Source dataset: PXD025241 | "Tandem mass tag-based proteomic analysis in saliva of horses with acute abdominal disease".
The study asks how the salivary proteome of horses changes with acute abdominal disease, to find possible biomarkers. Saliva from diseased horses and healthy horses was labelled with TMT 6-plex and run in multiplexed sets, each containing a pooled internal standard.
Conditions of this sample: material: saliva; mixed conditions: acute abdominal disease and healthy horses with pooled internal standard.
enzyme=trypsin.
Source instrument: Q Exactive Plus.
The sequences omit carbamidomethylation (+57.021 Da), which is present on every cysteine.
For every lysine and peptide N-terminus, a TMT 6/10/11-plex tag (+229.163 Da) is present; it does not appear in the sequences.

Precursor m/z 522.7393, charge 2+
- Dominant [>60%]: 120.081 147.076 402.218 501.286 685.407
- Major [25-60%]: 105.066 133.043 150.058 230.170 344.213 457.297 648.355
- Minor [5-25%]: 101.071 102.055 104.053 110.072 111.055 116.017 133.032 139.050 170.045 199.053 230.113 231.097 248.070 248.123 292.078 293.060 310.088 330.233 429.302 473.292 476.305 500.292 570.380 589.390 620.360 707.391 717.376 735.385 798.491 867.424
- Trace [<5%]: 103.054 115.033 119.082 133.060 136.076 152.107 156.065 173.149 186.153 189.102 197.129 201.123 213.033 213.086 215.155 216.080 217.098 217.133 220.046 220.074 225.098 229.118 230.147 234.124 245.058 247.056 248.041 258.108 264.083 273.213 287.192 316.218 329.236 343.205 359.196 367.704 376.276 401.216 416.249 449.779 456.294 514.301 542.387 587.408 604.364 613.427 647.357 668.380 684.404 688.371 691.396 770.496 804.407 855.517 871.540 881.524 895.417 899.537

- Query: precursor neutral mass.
  The value is 1043.464 Da, the product of (m/z − 1.00728) and 2.

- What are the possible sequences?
  1) GDVFSCM	98%

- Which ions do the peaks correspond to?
  y_1 150.06; y_2 310.09; b_1 287.19; b_2 402.22; b_3 501.29; b_4 648.36; b_5 735.39; b_6 895.42; y_2-H2O 292.08; b_5-H2O 717.38; a_3 473.29; a_4 620.36; a_5 707.39; a_6 867.42; immonium M 104.05; immonium F 120.08; immonium C(cam) 133.04; whole tag 230.17

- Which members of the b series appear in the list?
  b1, b2, b3, b4, b5 and b6.

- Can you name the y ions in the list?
  y1 and y2.